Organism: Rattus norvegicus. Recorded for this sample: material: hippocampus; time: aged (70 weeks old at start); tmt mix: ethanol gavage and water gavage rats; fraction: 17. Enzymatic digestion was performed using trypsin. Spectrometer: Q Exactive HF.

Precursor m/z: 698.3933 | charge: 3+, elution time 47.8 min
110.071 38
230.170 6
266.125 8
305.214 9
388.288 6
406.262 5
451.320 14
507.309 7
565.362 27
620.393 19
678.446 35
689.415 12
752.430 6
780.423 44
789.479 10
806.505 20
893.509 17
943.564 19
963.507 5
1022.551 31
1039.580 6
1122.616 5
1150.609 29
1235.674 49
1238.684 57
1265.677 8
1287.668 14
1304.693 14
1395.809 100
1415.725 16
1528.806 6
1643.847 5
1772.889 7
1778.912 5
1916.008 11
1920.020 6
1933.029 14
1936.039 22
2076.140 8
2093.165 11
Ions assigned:
y1 451.320
y2 565.362
y3 678.446
y4 806.505
y5 943.564
b1 406.262
b2 507.309
b3 620.393
b4 780.423
b5 893.509
b6 1022.551
b7 1150.609
b8 1287.668
b9 1415.725
b10 1528.806
y4-17 789.479
a4 752.430
a7 1122.616
precursor 2093.165
internal-QH 266.125
imm. H 110.071
cleaved tag 305.214
Sequence: (+304.21)-TTLC(+57.02)IEQHQLNK(+304.21)
Confidence: very strong, 99%
Formula: C78[13C]14H155N21[15N]4O27S
Theoretical neutral mass: 2092.1596 Da
Bond coverage: 11 of 11
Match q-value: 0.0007
Taxon: Rattus norvegicus
Cleavage: one end was not made by the enzyme
Residues whose order the peaks leave open: none